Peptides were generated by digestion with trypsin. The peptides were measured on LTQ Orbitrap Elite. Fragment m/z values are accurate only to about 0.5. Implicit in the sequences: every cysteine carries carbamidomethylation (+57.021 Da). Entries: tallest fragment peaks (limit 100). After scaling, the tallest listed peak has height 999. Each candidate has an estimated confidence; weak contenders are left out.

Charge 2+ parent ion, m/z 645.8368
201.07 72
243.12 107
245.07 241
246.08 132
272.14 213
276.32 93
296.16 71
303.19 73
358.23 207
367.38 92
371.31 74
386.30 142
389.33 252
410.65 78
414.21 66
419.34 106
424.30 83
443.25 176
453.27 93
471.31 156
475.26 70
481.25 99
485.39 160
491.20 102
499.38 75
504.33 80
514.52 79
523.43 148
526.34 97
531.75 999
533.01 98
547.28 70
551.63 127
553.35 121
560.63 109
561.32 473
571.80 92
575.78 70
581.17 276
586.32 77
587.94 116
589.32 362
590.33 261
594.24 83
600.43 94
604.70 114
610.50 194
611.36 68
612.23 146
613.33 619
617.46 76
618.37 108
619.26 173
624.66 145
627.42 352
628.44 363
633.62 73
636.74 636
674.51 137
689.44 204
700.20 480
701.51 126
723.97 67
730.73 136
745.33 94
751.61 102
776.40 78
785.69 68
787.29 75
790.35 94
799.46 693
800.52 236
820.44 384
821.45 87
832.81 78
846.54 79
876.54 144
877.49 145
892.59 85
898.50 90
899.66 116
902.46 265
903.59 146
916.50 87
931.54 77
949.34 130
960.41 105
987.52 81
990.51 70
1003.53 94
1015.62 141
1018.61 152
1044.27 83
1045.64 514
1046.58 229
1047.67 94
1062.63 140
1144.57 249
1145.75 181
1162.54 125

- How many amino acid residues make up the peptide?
  Residues: 11.

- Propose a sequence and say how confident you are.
  LDLEMKGDIEK
Reliability: secure

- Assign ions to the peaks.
  276.32 [y2] | 389.33 [y3] | 504.33 [y4] | 561.32 [y5] | 689.44 [y6] | 820.44 [y7] | 410.65 [y7++] | 475.26 [y8++] | 1062.63 [y9] | 531.75 [y9++] | 589.32 [y10++] | 471.31 [b4] | 787.29 [b7] | 902.46 [b8] | 1015.62 [b9] | 1144.57 [b10] | 371.31 [y3-H2O] | 931.54 [y8-H2O] | 453.27 [b4-H2O] | 201.07 [a2] | 443.25 [a4] | 636.74 [precursor-H2O++] | 821.45 [y7 M+1] | 903.59 [b8 M+1] | 1145.75 [b10 M+1]

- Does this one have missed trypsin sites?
  Yes; the enzyme missed 1, after K6.

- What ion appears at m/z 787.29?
  m/z 787.29 is labelled b7, which refers to the first 7 residues (LDLEMKG), charge 1+.